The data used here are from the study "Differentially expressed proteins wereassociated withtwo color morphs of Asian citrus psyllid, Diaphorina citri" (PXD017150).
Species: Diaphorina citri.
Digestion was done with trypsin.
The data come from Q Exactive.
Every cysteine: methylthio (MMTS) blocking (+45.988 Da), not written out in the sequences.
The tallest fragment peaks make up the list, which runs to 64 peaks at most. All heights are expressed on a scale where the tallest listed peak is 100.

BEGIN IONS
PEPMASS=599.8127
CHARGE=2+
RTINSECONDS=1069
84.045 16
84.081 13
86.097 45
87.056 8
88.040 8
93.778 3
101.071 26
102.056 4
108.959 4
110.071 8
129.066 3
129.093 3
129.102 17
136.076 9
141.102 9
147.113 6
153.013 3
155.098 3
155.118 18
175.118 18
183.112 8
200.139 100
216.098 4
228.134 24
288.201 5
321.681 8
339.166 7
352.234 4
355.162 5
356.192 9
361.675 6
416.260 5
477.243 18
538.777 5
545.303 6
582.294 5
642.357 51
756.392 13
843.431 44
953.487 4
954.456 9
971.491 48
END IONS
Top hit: NIQSNPEQIR - secure
Mods: none
Precursor error: +0.5 ppm
Backbone bonds with an ion: 8 of 9
Order taken from the database: N1-I2
Marked peaks: y1 (175.118), y2 (288.201), y3 (416.260), y4 (545.303), y5 (642.357), y5++ (321.681), y6 (756.392), y7 (843.431), y8 (971.491), b2 (228.134), b3 (356.192), y8-H2O (953.487), y8-NH3 (954.456), y8-H2O++ (477.243), b3-NH3 (339.166), a1 (87.056), a2 (200.139), internal-QS (216.098), internal-PEQ (355.162), imm E-H2O (84.045), imm L/I (86.097), imm Q (101.071), imm E (102.056)